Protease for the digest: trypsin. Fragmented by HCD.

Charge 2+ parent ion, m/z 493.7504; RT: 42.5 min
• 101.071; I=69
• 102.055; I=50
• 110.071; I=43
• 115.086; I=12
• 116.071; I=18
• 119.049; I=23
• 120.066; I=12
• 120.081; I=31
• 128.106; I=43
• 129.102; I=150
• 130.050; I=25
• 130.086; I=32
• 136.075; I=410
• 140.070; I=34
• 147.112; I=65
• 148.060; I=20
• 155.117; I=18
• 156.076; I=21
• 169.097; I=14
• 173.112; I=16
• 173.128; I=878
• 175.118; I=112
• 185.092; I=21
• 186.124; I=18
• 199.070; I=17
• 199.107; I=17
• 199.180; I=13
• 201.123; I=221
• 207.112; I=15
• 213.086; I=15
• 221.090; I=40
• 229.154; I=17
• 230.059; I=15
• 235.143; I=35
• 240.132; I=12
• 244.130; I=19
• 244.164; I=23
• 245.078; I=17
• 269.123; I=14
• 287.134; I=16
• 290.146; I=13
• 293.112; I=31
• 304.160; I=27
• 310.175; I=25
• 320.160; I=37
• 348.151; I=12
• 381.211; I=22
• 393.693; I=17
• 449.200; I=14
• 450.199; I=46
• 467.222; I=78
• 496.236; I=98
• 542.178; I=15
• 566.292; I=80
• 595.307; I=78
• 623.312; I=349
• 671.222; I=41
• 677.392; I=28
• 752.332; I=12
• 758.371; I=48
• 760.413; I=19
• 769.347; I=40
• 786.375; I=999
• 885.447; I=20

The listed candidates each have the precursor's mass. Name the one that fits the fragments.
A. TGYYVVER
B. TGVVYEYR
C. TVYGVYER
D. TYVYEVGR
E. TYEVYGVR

Answer: C, TVYGVYER.

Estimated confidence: 99%
Ions assigned: y1 at 175.12, y2 at 304.16, y3 at 467.22, y4 at 566.29, y5 at 623.31, y6 at 786.38, y6 2+ at 393.69, y7 at 885.45, b2 at 201.12, y2-NH3 at 287.13, y3-NH3 at 450.20, y6-NH3 at 769.35, a2 at 173.13, int. YG at 221.09, int. YE at 293.11, int. VYG at 320.16, int. GVYE at 449.20, imm E at 102.06, imm Y at 136.08
Likely interfering peptide: ETYVDAYK (2+, m/z 494.73): y1 at 147.11, y2 at 310.18, y3 at 381.21, y4 at 496.24, y5 at 595.31, y6 at 758.37